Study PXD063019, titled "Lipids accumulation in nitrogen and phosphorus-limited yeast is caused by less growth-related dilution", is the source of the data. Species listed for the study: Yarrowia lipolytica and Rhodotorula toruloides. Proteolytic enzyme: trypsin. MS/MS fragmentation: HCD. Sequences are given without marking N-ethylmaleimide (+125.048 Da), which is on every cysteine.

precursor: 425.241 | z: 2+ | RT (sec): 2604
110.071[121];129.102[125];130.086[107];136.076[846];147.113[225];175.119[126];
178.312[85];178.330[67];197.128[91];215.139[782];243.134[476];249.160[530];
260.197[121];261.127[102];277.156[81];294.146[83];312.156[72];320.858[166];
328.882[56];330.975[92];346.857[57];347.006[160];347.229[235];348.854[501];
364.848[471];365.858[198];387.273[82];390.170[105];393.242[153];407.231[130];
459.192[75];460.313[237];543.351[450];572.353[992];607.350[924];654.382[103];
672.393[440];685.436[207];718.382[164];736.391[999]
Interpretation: LEM[Oxidation]LSLK
Assignment confidence: 99%
Modifications: oxidation on M3
Formula: C37H68N8O12S
Share of listed intensity explained: 50%
Backbone bonds with an ion: 6 of 6
Observed mass: 848.467 Da
Peak identities: 736.39 y6 | 607.35 y5 | 215.14 a2 | 243.13 b2 | 543.35 y5-CH4SO | 672.39 y6-CH4SO | 460.31 y4 | 347.23 y3 | 147.11 y1 | 718.38 y6-H2O | 393.24 parent-CH4SO^2+ | 129.10 y1-H2O | 260.20 y2 | 130.09 y1-NH3 | 390.17 b3